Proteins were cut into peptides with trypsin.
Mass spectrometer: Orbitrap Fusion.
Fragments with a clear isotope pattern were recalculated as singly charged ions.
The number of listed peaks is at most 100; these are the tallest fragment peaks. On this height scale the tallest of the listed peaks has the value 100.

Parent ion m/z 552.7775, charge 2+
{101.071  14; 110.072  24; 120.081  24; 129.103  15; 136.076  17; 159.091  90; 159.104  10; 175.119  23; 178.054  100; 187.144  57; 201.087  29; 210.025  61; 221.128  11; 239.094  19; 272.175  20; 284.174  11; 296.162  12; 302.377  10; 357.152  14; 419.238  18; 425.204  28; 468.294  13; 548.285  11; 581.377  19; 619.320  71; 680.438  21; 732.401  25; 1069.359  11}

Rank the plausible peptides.
ADWLAEFPR
Estimated confidence: very strong

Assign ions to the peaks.
175.119: y1 | 272.175: y2 | 419.238: y3 | 548.285: y4 | 619.320: y5 | 732.401: y6 | 120.081: immonium F | 159.091: immonium W

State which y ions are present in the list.
y1, y2, y3, y4, y5 and y6.

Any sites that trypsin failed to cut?
There are none.

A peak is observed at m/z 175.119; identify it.
The peak at m/z 175.119 comes from y1, that is, the last residue (R), charge 1+.

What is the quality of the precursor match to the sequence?
Calculation gives m/z 552.7773, hence an error of +0.4 ppm.